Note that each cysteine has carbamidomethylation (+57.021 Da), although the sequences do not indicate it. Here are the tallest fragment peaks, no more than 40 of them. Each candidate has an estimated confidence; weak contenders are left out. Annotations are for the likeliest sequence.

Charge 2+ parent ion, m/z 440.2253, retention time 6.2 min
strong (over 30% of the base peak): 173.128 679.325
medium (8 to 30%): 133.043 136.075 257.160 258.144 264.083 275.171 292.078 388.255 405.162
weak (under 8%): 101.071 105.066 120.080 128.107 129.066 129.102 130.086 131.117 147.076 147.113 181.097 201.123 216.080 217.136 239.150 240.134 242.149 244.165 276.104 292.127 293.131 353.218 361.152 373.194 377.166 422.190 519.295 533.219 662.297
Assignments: a2 (173.128), y5 (679.325), int(CM) (292.078), int(ICM) (405.162), y2-NH3 (258.144), y2 (275.171), int(CM-CO) (264.083), y3 (388.255), y2-H2O (257.160), C(cam) immonium (133.043), y1 (147.113), y4 (519.295), y1-H2O (129.102), b2 (201.123), int(IQ) (242.149), y5-NH3 (662.297), y1-NH3 (130.086), int(CMIQ) (533.219), b3 (361.152), Q immonium (101.071)
Sequence: SICMIQK
Reliability: very strong
Formula: C36H66N10O11S2; Share of listed intensity explained: 82%; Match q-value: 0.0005; Order not fixed by the main ion series: S1-I2

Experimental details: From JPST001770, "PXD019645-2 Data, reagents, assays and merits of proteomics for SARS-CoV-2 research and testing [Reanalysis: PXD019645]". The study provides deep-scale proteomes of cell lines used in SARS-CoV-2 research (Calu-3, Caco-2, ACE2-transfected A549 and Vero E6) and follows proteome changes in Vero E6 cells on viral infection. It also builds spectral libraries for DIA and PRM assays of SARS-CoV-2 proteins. For digestion, trypsin was used. Mass spectrometer used: Orbitrap Fusion Lumos.